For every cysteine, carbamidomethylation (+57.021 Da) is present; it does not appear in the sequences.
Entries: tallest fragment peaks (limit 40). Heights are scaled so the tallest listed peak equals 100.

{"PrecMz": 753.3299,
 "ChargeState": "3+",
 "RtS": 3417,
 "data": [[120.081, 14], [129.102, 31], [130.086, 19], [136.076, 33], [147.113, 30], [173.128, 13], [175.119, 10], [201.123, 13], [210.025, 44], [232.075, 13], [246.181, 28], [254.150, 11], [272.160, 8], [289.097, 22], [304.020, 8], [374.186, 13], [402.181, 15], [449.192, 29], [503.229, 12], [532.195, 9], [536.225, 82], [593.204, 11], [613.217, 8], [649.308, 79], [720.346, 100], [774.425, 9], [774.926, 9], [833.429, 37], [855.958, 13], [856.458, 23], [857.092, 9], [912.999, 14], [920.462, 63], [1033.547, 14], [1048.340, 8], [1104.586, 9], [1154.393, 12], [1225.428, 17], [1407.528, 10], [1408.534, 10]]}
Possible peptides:
1) ACGLTSDCCEALSLALSCNR: 0.99
Modifications: only the fixed ones
Molecular formula: C87H148N28O34S4
Monoisotopic mass: 2256.9596 Da
Intensity explained: 65%
Source protein: NACHT, LRR and PYD domains-containing protein 5 (NLRP5, P59047)
Location: 1103-1122
Precursor neutral mass: 2256.968 Da
Order not shown by the fragments: A1-C2, S6-E10, C18-N19
Annotation: 720.346 [y6], 536.225 [y4], 649.308 [y5], 920.462 [y8], 833.429 [y7], 449.192 [y3], 289.097 [b3], 1225.428 [b11], 402.181 [b4], 1033.547 [y9], 232.075 [b2], 374.186 [a4], 201.123 [internal LS], 173.128 [internal LS-CO], 503.229 [b5], 1154.393 [b10], 254.150 [internal GLT-H2O], 175.119 [y1], 1408.534 [b13-H2O isotope], 1407.528 [b13-H2O], 1104.586 [y10], 272.160 [internal GLT]

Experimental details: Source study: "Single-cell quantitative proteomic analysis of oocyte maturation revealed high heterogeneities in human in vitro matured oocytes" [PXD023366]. The material is from Homo sapiens. Recorded for this sample: material: oocyte (single cell); time: germinal vesicle stage; treatment: none (immature). Proteolytic enzyme: trypsin. The instrument was Q Exactive HF, and the fragmentation method was HCD.